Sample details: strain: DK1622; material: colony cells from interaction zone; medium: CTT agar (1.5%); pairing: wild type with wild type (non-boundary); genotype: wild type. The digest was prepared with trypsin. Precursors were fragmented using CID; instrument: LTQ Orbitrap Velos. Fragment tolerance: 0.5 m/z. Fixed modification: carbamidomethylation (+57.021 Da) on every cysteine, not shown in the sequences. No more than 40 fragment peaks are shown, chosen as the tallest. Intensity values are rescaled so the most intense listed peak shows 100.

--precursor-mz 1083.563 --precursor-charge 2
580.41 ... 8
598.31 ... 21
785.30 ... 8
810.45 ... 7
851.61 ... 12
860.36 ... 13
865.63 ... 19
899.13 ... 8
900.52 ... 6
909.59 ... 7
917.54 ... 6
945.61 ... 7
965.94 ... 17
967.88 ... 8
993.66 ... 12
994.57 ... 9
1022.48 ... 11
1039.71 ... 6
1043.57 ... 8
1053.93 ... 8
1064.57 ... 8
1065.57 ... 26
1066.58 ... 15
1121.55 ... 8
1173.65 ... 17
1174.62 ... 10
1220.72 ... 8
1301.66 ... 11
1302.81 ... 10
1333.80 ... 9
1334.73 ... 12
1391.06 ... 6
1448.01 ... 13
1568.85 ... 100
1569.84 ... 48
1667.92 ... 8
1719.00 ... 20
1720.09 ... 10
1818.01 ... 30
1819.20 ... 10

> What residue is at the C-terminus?
C = cysteine.

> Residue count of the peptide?
Number of residues: 21.

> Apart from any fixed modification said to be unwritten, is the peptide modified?
Negative.

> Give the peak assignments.
| m/z | ion |
|---|---|
| 1568.85 | y15+ |
| 1569.84 | y15+ iso1 |
| 1818.01 | b18+ |
| 598.31 | b6+ |
| 1719.00 | b17+ |
| 865.63 | b9+ |
| 1173.65 | y11+ |
| 1334.73 | b13+ |
| 993.66 | b10+ |
| 1301.66 | y12+ |
| 1720.09 | b17+ iso1 |
| 1174.62 | y11+ iso1 |
| 1302.81 | y12+ iso1 |
| 1819.20 | b18+ iso1 |
| 994.57 | b10+ iso1 |
| 785.30 | y15++ |
| 580.41 | b6-H2O+ |
| 1667.92 | y16+ |
| 810.45 | b16++ |
| 909.59 | b18++ |
| 900.52 | b18-H2O++ |

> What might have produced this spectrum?
EAVAQVPGLKPEDIGDVVLGC (high, 99%)

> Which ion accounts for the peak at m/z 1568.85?
The m/z 1568.85 peak is y15+, meaning the last 15 residues (PGLKPEDIGDVVLGC), charge 1+.

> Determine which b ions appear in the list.
b6, b9, b10, b13, b16, b17 and b18.